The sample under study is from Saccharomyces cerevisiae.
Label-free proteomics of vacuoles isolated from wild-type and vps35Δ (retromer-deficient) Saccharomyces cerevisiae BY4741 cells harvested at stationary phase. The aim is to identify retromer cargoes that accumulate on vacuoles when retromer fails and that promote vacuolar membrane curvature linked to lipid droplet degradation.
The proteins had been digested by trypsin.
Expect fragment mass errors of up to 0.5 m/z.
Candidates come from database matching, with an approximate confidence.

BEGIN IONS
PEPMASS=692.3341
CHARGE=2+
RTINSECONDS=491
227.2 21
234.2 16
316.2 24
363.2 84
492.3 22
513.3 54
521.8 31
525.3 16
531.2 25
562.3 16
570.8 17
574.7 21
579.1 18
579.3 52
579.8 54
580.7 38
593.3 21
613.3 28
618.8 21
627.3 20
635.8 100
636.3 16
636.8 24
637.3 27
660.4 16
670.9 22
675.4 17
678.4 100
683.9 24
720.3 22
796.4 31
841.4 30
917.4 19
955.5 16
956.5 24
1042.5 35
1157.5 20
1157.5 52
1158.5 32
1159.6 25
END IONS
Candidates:
1. IIDSNYK[Carboxymethyl]EESK	medium, 75%
Observed mass: 1382.654 Da
Annotated peaks: b(2) at 227.2, y(2) at 234.2, y(3) at 363.2, y(4) at 492.3, y(8)^2 at 521.8, b(5)-18 at 525.3, y(9)^2 at 579.3, y(10)^2 at 635.8, y(5)-18 at 660.4, y(5) at 678.4, y(6) at 841.4, y(7) at 955.5, y(8) at 1042.5, y(9) at 1157.5, y(9) 13C at 1158.5